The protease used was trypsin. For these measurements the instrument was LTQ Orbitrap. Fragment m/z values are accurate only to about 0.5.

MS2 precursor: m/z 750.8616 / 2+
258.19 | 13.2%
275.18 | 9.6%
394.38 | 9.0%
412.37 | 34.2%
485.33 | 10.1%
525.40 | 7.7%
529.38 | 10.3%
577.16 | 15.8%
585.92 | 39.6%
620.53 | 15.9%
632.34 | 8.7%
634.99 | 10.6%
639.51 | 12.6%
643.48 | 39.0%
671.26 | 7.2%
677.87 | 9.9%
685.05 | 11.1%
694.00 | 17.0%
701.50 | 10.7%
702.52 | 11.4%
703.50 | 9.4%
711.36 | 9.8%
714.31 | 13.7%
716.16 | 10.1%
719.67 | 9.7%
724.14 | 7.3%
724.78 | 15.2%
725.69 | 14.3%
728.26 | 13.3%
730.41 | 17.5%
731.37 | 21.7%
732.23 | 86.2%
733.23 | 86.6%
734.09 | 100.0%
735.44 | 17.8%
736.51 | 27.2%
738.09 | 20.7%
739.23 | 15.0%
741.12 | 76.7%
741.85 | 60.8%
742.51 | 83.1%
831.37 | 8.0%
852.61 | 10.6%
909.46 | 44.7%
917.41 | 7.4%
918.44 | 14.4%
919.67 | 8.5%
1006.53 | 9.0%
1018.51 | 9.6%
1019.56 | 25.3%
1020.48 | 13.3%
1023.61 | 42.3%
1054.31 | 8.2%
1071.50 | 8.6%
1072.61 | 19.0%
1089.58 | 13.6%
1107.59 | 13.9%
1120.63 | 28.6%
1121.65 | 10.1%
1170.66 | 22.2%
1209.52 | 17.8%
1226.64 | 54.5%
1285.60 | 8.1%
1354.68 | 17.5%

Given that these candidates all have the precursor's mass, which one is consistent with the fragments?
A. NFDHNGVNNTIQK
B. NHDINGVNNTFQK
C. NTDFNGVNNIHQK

It's C: NTDFNGVNNIHQK. b and y ions matched: 7 for A, 5 for B and 16 for C.

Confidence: 99%
Fragment assignments:
- 258.19: y2-NH3
- 275.18: y2
- 394.38: y3-H2O
- 412.37: y3
- 525.40: y4
- 585.92: y10^2
- 632.34: b6-NH3
- 639.51: y5
- 643.48: y11^2
- 677.87: b12^2
- 694.00: y12^2
- 730.41: b7-H2O
- 731.37: b7-NH3
- 741.85: precursor-H2O^2
- 852.61: y7
- 909.46: y8
- 1006.53: y9-NH3
- 1023.61: y9
- 1071.50: b10-H2O
- 1072.61: b10-NH3
- 1089.58: b10
- 1170.66: y10
- 1209.52: b11-NH3
- 1226.64: b11
- 1285.60: y11
- 1354.68: b12